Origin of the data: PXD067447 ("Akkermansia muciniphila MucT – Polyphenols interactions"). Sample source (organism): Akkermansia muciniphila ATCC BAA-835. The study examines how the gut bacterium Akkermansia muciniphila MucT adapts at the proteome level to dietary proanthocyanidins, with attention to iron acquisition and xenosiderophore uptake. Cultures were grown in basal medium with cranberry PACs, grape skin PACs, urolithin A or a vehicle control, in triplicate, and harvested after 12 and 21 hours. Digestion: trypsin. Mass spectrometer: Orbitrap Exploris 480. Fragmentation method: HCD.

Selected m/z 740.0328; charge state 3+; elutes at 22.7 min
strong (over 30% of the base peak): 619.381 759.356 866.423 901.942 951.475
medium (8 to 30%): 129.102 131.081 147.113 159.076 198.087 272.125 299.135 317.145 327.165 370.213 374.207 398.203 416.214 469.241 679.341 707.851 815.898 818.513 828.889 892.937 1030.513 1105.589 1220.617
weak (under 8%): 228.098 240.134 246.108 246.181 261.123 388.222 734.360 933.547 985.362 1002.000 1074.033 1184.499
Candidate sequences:
1) ASGTVATICGHDGDDAKPYLVK (confidence 99%)
Molecular formula: C95H152N26O33S; Error: +1.3 ppm; Cleavages seen: 17 of 21; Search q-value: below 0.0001; From protein: Type II toxin-antitoxin system HicA family toxin (Amuc_1362, B2UKR3); Precursor neutral mass: 2217.077 Da
Peak labels:
901.942	y17²⁺
866.423	y16²⁺
951.475	y18²⁺
619.381	y5
759.356	y14²⁺
299.135	b4-H2O
815.898	y15²⁺
398.203	b5-H2O
131.081	a2
159.076	b2
317.145	b4
1030.513	y20²⁺
892.937	y17-H2O²⁺
198.087	b3-H2O
1105.589	y10
129.102	y1-H2O
1220.617	y11
707.851	y13²⁺
818.513	y7
679.341	y12²⁺
147.113	y1
469.241	b6-H2O
374.207	PYL internal
416.214	b5
246.181	y2
228.098	SGT-H2O internal
388.222	a5
734.360	prec-NH3³⁺
246.108	SGT internal
933.547	y8
261.123	PY internal
1074.033	y21²⁺
1002.000	y19²⁺